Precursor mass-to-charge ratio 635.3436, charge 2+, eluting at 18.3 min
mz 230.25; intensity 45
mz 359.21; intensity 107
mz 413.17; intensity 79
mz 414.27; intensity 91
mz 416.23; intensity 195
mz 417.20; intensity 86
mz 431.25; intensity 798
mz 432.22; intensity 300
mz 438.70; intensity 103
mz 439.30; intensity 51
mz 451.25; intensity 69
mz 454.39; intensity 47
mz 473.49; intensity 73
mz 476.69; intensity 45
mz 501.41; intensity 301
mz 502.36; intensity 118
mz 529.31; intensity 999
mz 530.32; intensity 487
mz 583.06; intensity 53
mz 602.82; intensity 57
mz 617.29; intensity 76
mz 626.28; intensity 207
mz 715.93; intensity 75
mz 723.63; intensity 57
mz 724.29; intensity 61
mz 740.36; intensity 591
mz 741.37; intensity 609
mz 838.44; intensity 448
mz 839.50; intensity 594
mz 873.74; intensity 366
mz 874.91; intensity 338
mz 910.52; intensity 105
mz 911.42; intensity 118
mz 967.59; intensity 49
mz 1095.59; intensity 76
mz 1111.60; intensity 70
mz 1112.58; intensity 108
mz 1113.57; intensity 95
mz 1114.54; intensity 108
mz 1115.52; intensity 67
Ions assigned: b_3 at 529.31, y_3 at 431.25, y_6 at 740.36, b_6 at 838.44, a_3 at 501.41, y_3 M+1 at 432.22, b_2 at 416.23, b_1 at 359.21, y_8 at 910.52, y_3-NH3 at 414.27, y_3-H2O at 413.17
Peptide: [TMT6plex]-EGIPPDQQR as its M+1 isotope
ID confidence: 0.80
Other possibilities: other, probability 0.20

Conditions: Source species: Mus musculus. Recorded for this sample: strain: embryonic stem cells; material: cells; extract: CAPTURE2.0 biotin pull-down (biotinylated dCas9 with MIR-targeting sgRNAs). Digestion protease: trypsin. Spectra from Orbitrap Eclipse, fragmentation method CID. Fragment masses are of low resolution, good to about 0.5 m/z.